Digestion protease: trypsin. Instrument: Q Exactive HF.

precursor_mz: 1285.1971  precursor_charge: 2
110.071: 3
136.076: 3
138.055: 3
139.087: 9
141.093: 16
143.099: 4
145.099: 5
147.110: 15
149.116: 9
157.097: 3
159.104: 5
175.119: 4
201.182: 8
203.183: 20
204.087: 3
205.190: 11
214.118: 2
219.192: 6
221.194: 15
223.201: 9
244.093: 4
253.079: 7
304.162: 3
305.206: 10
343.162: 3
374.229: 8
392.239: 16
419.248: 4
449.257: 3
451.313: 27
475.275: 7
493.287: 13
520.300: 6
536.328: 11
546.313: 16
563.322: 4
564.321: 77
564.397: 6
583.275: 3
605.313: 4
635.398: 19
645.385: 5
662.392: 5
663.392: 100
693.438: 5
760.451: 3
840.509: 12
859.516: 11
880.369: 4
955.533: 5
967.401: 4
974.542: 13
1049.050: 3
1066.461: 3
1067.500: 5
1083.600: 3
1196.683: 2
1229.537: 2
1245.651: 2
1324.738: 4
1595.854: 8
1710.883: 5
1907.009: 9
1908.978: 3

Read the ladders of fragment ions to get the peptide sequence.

The neutral mass is 2568.380 Da for the 2+ precursor at m/z 1285.1971.

Stepping through the y ions from the C-terminus, beginning from water plus a proton (19.018):
y1 451.313: +432.295 = K(+304.21)
y2 564.397: +113.084 = L/I
y3 693.438: +129.041 = E
y4 840.509: +147.071 = F
y5 955.533: +115.024 = D
y6 1083.600: +128.067 = Q
y7 1196.683: +113.083 = L/I
y8 1324.738: +128.055 = Q
y(n) 1595.854: +271.116 = a gap (could be D + R, in either order)
y(n) 1710.883: +115.029 = possibly D
y(n) 1907.009: +196.126 = a gap (could be P + V, in either order)
What remains between the final y ion and the whole peptide (MH+)? 662.38 = a gap (residues unknown)

The b series is read from the N-terminus and starts from a proton (1.007):
b1 392.239: +391.232 = S with the terminal +304.21
b2 493.287: +101.048 = T
b3 564.321: +71.034 = A
b4 663.392: +99.071 = V
b5 760.451: +97.059 = P
b6 859.516: +99.065 = V
b7 974.542: +115.026 = possibly D
b(n) 1245.651: +271.109 = a gap (could be D + R, in either order)

These singly charged ions give only part of the sequence: (itraq8)-STAVPV<115.026><271.109>QLQDFELK(itraq8). Each L may be isoleucine.

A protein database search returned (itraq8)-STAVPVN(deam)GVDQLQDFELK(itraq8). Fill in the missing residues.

N(deam) weighs 115.027, for the gap of 115.026.
GVD weighs 271.117, for the gap of 271.109.
Total: 2568.390 Da calculated, 2568.380 Da from the precursor.

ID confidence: 0.99
Fragment matches: 157.097 is internal GV; 244.093 is internal DQ; 343.162 is internal VDQ; 392.239 is b1; 451.313 is y1; 475.275 is b2-H2O; 493.287 is b2; 536.328 is a3; 546.313 is b3-H2O; 564.321 is b3; 564.397 is y2; 635.398 is a4; 645.385 is b4-H2O; 663.392 is b4; 693.438 is y3; 760.451 is b5; 840.509 is y4; 859.516 is b6; 955.533 is y5; 974.542 is b7; 1083.600 is y6; 1196.683 is y7; 1245.651 is b10; 1324.738 is y8; 1595.854 is y11; 1710.883 is y12; 1907.009 is y14